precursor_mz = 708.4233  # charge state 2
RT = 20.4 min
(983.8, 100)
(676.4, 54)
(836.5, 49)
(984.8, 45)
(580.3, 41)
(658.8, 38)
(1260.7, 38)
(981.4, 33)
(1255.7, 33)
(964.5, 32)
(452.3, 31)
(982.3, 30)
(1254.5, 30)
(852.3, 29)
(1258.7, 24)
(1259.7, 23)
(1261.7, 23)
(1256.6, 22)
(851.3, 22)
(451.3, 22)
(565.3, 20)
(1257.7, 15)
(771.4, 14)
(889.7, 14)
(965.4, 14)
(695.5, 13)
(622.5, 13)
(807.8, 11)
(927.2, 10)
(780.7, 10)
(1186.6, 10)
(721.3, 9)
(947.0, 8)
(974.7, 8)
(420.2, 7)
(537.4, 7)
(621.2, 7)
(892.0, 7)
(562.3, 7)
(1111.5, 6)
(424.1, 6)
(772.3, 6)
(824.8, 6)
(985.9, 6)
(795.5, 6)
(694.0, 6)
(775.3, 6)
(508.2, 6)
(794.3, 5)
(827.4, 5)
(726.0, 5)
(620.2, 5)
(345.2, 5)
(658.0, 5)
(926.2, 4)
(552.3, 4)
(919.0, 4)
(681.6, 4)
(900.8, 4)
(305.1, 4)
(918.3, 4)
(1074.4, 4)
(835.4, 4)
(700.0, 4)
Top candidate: [iTRAQ8plex]-FLGVDEK[iTRAQ8plex]
Confidence: 99%
Also possible: none
Modified residues: an iTRAQ 8-plex tag on the N-terminus and an iTRAQ 8-plex tag on K7; Formula: C51[13C]14H106N14[15N]2O18; Precursor mass error: +2.8 ppm; Cleavages seen: 6 of 6; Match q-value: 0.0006; From protein: Ribosomal RNA-processing protein 17 (RRP17, Q04031); Species: Saccharomyces cerevisiae; Measured neutral mass: 1414.832 Da
Peak identities: 424.1 -> a1, 451.3 -> y1, 452.3 -> b1, 537.4 -> a2, 562.3 -> y2-H2O, 565.3 -> b2, 580.3 -> y2, 622.5 -> b3, 695.5 -> y3, 721.3 -> b4, 794.3 -> y4, 836.5 -> b5, 851.3 -> y5, 964.5 -> y6

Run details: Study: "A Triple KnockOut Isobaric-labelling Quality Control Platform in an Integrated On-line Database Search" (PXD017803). The specimen is from Saccharomyces cerevisiae. Protease for the digest: trypsin. Precursors were fragmented using CID. The fragment scans are low resolution (about ±0.5 m/z).